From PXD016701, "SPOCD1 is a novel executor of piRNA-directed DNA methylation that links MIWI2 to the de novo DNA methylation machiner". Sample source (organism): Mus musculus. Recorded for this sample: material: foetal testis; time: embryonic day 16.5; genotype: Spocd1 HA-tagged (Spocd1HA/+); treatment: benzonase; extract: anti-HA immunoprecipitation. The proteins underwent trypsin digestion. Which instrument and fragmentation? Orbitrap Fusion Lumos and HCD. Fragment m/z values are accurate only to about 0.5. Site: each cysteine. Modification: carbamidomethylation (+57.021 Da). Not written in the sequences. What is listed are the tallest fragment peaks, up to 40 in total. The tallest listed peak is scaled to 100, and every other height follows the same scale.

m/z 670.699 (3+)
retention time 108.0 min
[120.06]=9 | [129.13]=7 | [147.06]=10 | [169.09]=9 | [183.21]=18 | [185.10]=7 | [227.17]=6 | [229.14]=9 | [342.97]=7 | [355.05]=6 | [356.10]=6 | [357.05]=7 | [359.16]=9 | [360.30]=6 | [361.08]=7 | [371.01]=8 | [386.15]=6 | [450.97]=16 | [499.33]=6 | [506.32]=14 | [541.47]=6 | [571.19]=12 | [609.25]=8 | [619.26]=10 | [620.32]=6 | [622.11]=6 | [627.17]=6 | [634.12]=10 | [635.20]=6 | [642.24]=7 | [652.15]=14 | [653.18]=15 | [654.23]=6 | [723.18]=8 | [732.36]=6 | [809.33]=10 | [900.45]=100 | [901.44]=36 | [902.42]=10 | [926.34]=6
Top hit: KQEPSLGCPIPAILFSPR [near certain, 99%]
Mods: only the fixed ones; Elemental formula: C91H148N24O25S; Theoretical neutral mass: 2009.0768 Da; Intensity explained: 43%; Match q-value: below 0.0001; Protein's organism: Mus musculus; Stretches of unproven order: K1-Q2, P4-G7, C8-P9, I10-A12, S16-R18
Annotation:
359.16,y3
506.32,y4
619.26,y5
732.36,y6
129.13,b2++
386.15,b3
371.01,b7++
499.33,b9++
229.14,a2
450.97,b8++ or y8++
900.45,y8 or b8
120.06,F immonium